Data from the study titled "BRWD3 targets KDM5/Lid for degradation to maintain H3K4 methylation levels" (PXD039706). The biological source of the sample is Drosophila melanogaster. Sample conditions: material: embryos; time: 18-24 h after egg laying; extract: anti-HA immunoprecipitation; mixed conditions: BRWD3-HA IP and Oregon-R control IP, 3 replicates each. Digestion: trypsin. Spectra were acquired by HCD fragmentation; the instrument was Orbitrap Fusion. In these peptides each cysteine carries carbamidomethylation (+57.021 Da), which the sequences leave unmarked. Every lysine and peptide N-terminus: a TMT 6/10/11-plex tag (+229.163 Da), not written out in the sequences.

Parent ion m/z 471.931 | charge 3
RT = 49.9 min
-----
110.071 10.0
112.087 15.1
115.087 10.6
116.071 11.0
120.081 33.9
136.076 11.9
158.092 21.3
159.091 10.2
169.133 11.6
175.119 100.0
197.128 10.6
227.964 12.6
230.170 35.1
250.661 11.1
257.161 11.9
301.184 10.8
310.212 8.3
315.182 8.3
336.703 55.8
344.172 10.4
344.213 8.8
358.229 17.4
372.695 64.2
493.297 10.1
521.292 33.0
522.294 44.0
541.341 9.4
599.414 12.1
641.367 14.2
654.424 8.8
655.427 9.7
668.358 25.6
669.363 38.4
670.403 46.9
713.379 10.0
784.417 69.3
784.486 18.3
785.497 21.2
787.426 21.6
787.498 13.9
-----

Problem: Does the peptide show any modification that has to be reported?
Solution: None.

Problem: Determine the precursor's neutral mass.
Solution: M = (m/z − 1.00728) × 3 = 1412.771 Da.

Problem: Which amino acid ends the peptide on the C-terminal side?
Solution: Arginine (R).

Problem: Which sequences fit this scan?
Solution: NREDPVIWR [98%]

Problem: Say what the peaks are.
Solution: 112.087 [imm. R-NH3] | 158.092 [y1-NH3] | 159.091 [imm. W] | 175.119 [y1] | 230.170 [cleaved tag] | 250.661 [b2(2+)] | 310.212 [int. PVI] | 315.182 [b3(2+)] | 344.172 [y2-NH3] | 344.213 [b1] | 372.695 [b4(2+)] | 670.403 [y5]

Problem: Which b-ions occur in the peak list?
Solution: b1, b2, b3 and b4.